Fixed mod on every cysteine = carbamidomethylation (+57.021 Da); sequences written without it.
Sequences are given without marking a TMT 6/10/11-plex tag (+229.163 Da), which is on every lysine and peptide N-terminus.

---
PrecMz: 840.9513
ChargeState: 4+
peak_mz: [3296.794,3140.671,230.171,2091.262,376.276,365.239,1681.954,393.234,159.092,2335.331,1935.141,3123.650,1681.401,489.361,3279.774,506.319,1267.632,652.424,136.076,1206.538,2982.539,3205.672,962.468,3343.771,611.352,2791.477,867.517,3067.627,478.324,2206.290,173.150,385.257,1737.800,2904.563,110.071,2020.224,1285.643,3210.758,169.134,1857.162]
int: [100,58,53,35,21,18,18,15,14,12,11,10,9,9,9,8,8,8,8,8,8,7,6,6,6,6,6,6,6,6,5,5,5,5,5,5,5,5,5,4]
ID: YLM[Oxidation]EEDEDAYKKQFSQYIK 99%
PTMs: oxidation on M3; Error: -0.3 ppm; Intensity explained: 44%; Bond coverage: 11 of 18; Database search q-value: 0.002; From protein: Large ribosomal subunit protein uL18 (RPL5, P46777); Protein positions: 210-228; Residues the ladder does not order: M3-D6, K11-F14, S15-Q16
Assigned peaks:
136.08 → Imm-Y
230.17 → intact tag
365.24 → a1
376.28 → y1
393.23 → b1
478.32 → a2
489.36 → y2
506.32 → b2
652.42 → y3
867.52 → y5
962.47 → b6-CH4SO
1206.54 → b8-CH4SO
1857.16 → y9
2020.22 → y10
2091.26 → y11
2206.29 → y12
2335.33 → y13
2791.48 → y17-CH4SO
2904.56 → y18-CH4SO

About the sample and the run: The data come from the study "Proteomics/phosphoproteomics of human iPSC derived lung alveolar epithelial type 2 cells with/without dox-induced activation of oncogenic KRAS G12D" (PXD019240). The sample is from Homo sapiens. Peptides were generated by digestion with trypsin. Instrument of acquisition: Q Exactive HF-X. Multiply charged fragments may be listed at their singly charged m/z, since the data were charge-deconvoluted.